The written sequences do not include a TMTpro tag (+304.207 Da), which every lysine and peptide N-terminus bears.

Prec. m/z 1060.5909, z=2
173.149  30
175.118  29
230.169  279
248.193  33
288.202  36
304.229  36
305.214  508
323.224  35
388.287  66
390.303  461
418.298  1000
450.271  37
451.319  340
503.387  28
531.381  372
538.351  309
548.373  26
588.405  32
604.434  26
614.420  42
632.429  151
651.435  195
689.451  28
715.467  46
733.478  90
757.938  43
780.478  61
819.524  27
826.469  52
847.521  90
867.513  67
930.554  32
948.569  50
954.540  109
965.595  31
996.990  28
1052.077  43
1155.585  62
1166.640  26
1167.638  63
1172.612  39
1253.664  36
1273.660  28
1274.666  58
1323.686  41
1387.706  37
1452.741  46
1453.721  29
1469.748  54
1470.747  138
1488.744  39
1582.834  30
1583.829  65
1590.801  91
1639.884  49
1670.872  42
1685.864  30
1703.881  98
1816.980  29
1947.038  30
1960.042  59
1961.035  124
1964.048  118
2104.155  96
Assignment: ILTTNTW[+31.9898]SSELSK
Confidence: probable, 90%
Chemical formula: C81[13C]14H156N18[15N]4O31
Precursor error: +0.7 ppm
Cleavages seen: 12 of 12
Protein match: UDP-glucose 6-dehydrogenase (Ugdh, O70475)
Organism: Mus musculus
Order not shown by the fragments: none
Annotated peaks: 451.319 (y1), 538.351 (y2), 651.435 (y3), 780.478 (y4), 867.513 (y5), 954.540 (y6), 1172.612 (y7), 1273.660 (y8), 1387.706 (y9), 1488.744 (y10), 418.298 (b1), 531.381 (b2), 632.429 (b3), 733.478 (b4), 847.521 (b5), 948.569 (b6), 1166.640 (b7), 1253.664 (b8), 1469.748 (b10), 1582.834 (b11), 1155.585 (y7-NH3), 1470.747 (y10-H2O), 1685.864 (y12-NH3), 614.420 (b3-H2O), 715.467 (b4-H2O), 930.554 (b6-H2O), 1323.686 (b9-NH3), 390.303 (a1), 503.387 (a2), 604.434 (a3), 819.524 (a5), 1052.077 (precursor-NH3^2+), 305.214 (cleaved tag)

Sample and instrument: The sample derives from Mus musculus. Digestion protease: trypsin. Instrument: Orbitrap Fusion Lumos.